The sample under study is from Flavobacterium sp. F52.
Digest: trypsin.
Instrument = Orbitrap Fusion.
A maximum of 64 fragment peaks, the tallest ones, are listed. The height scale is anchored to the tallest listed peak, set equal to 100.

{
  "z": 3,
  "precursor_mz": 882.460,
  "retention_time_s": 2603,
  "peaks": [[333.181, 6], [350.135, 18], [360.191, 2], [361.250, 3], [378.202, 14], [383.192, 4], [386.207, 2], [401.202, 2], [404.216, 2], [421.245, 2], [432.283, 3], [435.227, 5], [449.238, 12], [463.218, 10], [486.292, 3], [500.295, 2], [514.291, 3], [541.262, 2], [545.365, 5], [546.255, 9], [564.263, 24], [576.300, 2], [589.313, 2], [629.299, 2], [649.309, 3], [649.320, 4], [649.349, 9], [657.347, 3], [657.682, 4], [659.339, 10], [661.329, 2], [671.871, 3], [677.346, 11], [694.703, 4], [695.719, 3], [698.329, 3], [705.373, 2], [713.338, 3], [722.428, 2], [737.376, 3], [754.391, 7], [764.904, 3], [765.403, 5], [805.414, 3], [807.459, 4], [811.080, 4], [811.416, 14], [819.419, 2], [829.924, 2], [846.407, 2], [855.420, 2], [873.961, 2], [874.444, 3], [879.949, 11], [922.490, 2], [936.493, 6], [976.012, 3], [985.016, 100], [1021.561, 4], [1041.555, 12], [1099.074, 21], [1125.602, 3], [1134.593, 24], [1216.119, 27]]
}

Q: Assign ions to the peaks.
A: {"y3 +TLK": 361.250, "y4 +A": 432.283, "y5 +L": 545.365, "y7 +FD": 807.459, "y8 +D": 922.490, "y9 +V": 1021.561, "y12 2+ +AHI": 671.871, "y14 2+ +GE": 764.904, "y16 2+ +TE": 879.949, "y17 2+ +L": 936.493, "y18 2+ +P": 985.016, "y19 2+ +L": 1041.555, "y20 2+ +D": 1099.074, "y21 2+ +A": 1134.593, "y22 2+ +Y": 1216.119, "y22 3+": 811.080, "b3 +TLY": 378.202, "b4 +A": 449.238, "b5 +D": 564.263, "b6 +L": 677.346, "y18-H2O 2+": 976.012, "y21-H2O 2+": 1125.602, "b3-H2O": 360.191, "b5-H2O": 546.255, "b6-H2O": 659.339, "a4": 421.245, "int. YAD": 350.135, "int. LTEG": 401.202, "int. LYAD": 463.218, "y14 2+ isotope": 765.403}

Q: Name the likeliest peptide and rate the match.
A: {"TLYADLPLTEGEAHIVDFDLATLK": "99%"}